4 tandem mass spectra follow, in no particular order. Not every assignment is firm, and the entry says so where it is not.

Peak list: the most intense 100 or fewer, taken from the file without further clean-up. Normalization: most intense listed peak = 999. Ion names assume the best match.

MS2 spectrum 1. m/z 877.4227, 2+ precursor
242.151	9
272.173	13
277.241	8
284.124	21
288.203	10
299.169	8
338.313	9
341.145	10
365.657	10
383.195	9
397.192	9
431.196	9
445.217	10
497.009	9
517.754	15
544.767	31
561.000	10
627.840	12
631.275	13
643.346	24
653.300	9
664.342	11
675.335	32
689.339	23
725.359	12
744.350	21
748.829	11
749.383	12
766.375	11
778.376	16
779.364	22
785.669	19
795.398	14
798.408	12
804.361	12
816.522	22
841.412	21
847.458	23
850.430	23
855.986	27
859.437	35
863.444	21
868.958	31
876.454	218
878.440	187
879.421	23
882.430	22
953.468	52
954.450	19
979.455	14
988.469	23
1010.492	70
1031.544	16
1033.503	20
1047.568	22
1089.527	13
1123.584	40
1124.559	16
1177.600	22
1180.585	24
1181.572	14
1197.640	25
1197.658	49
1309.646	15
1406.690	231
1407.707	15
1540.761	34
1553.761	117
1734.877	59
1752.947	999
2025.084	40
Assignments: none made
Candidate: unassigned

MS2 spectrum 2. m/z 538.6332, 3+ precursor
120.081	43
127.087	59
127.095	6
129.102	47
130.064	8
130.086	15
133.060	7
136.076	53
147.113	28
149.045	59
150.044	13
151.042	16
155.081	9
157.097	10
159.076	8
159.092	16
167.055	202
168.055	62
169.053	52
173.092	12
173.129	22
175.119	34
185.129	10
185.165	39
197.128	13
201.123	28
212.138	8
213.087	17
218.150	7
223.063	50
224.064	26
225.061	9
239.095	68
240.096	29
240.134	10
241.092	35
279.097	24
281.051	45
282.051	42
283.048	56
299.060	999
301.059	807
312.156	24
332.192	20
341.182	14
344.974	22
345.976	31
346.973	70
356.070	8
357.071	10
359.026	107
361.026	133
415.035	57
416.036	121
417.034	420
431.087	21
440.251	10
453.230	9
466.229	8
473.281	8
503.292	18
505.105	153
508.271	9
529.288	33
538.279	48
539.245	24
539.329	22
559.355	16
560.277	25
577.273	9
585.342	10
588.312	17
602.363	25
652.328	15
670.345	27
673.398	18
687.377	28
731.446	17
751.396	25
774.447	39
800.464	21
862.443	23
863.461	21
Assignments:
m/z 147.11: y1
m/z 218.15: y2
m/z 332.19: y3
m/z 503.29: y4
m/z 602.36: y5
m/z 673.40: y6
m/z 774.45: y7
m/z 157.10: b2
m/z 670.35: b7
m/z 130.09: y1-NH3
m/z 201.12: y2-NH3
m/z 585.34: y5-NH3
m/z 240.13: b3-H2O
m/z 440.25: b5-H2O
m/z 652.33: b7-H2O
m/z 751.40: b8-H2O
m/z 129.10: a2
Candidate: VGTVTPDVATAVK(+43.01)NAK
Confidence: 0.40
Could also be: something unlisted 0.60

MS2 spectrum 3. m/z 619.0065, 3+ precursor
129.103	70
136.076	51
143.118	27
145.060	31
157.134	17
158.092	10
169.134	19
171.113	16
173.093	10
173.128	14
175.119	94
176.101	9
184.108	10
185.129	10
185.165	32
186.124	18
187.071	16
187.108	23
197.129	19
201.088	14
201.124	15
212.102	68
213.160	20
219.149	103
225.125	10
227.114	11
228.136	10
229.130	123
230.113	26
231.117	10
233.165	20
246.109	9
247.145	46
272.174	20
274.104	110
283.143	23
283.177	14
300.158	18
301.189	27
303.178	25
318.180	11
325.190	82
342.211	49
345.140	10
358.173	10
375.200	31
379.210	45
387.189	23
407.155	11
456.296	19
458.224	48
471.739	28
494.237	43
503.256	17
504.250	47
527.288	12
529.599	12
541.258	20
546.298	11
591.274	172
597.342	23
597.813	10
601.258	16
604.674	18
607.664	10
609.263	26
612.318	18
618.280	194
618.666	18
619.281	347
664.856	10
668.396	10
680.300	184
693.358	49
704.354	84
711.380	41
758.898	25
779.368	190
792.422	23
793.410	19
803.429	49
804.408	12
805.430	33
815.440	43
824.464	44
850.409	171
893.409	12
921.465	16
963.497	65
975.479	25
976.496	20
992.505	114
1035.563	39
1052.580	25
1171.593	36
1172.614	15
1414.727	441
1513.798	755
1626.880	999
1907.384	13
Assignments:
m/z 175.12: y1
m/z 375.20: y3
m/z 504.25: y4
m/z 591.27: y5
m/z 704.35: y6
m/z 803.43: y7
m/z 975.48: y9
m/z 1171.59: y11
m/z 1414.73: y13
m/z 1513.80: y14
m/z 1626.88: y15
m/z 229.13: b2
m/z 342.21: b3
m/z 1052.58: b10
m/z 158.09: y1-NH3
m/z 358.17: y3-NH3
m/z 805.43: y15-NH3++
m/z 212.10: b2-NH3
m/z 325.19: b3-NH3
m/z 1035.56: b10-NH3
m/z 169.13: int(PV-CO)
m/z 173.09: int(EA-CO)
m/z 173.13: int(LS-CO)
m/z 185.17: int(LV-CO)
m/z 187.11: int(VS)
m/z 197.13: int(PV)
m/z 201.09: int(EA)
m/z 201.12: int(LS)
m/z 213.16: int(LV)
m/z 456.30: int(LVSR)
Candidate: GK(+43.01)LVSRPVGDVLSEAER
Confidence: 0.80
Could also be: (+43.01)-GKLVSRPVGDVLSEAER 0.10
The peaks do not settle the modification site.

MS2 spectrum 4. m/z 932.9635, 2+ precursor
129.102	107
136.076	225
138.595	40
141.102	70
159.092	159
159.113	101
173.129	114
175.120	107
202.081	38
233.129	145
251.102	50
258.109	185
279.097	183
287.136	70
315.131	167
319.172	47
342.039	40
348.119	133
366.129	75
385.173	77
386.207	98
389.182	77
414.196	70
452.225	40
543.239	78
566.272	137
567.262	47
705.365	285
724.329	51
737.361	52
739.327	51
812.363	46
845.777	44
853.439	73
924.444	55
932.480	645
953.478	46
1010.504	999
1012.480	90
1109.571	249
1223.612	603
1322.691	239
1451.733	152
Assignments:
m/z 175.12: y1
m/z 319.17: y3
m/z 705.37: y7
m/z 953.48: y9
m/z 1010.50: y10
m/z 1109.57: y11
m/z 1223.61: y12
m/z 1322.69: y13
m/z 1451.73: y14
m/z 258.11: b2
m/z 315.13: b3
m/z 414.20: b4
m/z 543.24: b5
m/z 739.33: b7-NH3
m/z 287.14: a3
m/z 924.44: parent-NH3++
Candidate: AE(+57.02)GVEVNVGTFPFAASGR
Confidence: 0.50
Could also be: (+57.02)-AEGVEVNVGTFPFAASGR 0.20; something unlisted 0.30
The peaks do not settle the modification site.

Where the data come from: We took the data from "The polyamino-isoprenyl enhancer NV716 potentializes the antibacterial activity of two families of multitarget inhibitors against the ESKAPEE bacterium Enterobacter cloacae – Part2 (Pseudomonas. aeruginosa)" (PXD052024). The material is from Pseudomonas aeruginosa BWHPSA046. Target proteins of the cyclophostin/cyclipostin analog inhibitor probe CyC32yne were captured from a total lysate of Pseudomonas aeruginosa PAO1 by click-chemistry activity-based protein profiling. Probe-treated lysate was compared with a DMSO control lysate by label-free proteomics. Lysate (1 mg/mL) incubated with CyC32yne 200 µM or DMSO overnight; click reaction with desthiobiotin-PEG3-azide; acetone precipitation; streptavidin enrichment; in-gel trypsin digestion; nanoLC-MS/MS on Q Exactive Plus (HCD). Peptides were produced with trypsin as the protease. Instrument of acquisition: Q Exactive Plus. Peaks come from MaxQuant's processed lists, in which most multiply charged fragments are given as 1+.